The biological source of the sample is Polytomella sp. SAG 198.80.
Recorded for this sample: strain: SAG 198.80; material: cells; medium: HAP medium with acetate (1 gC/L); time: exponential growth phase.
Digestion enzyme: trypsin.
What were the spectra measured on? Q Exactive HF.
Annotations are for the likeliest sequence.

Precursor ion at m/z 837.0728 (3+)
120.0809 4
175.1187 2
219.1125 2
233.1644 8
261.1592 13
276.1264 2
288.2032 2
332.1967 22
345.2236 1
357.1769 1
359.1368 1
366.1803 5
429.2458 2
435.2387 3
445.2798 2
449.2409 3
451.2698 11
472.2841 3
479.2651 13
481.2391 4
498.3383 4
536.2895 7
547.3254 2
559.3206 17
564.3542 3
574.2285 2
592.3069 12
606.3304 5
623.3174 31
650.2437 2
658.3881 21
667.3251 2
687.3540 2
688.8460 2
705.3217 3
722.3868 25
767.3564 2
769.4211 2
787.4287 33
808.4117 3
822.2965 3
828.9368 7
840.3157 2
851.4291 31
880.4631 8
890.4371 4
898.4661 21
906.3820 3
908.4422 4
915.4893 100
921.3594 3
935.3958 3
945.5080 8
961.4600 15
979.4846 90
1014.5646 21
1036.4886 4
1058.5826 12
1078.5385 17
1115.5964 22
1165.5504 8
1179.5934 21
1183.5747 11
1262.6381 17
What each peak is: y1 +R = 175.1187; y2 +L = 288.2032; y3 +M[Oxidation] = 435.2387; y4 +T = 536.2895; y5 +S = 623.3174; y6 +V = 722.3868; y7 +E = 851.4291; y8 +Q = 979.4846; y10 +TV = 1179.5934; b2 +LF = 261.1592; b3 +A = 332.1967; b4 +F = 479.2651; b9 = 908.4422; b11 +FQ = 1183.5747; y4-CH4SO = 472.2841; y5-CH4SO = 559.3206; y6-CH4SO = 658.3881; y7-CH4SO = 787.4287; y8-CH4SO = 915.4893; y8-H2O 2+ = 481.2391; y11-CH4SO = 1262.6381; b9-H2O = 890.4371; a2 = 233.1644; a4 = 451.2698; internal FA = 219.1125; internal VQE = 357.1769; internal FAF = 366.1803; F immonium = 120.0809
Candidates:
#1 LFAFIGDGSFQM[Oxidation]TVQEVSTM[Oxidation]LR (confidence 0.99)
Precursor mass error: -2.5 ppm
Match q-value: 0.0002
Observed mass: 2508.197 Da
Residues the ladder does not order: L1-F2, I5-S9, F10-Q11, T13-V14